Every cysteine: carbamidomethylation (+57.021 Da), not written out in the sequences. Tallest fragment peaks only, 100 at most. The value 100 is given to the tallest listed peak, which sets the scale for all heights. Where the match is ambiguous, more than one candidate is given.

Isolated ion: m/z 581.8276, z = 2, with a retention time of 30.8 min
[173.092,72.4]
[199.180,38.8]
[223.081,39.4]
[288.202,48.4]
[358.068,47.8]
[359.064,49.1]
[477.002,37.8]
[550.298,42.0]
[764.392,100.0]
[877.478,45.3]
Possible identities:
  TALLVDFDLR, probability 0.99
Modifications: none
Calculated mass: 1161.6394 Da
Precursor error: +1.1 ppm
Backbone bonds with an ion: 5 of 9
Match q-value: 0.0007
Residues whose order the peaks leave open: T1-A2, V5-D6, F7-D8, L9-R10
Fragment assignments:
  288.202 y(2) +LR
  550.298 y(4) +FD
  764.392 y(6) +VD
  877.478 y(7) +L
  173.092 b(2) +TA

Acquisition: Conditions of this sample: material: biological traces on historical clothing; extract: SDS-PAGE single band, trypsin digest. The protease used was trypsin. Measured on Orbitrap Astral.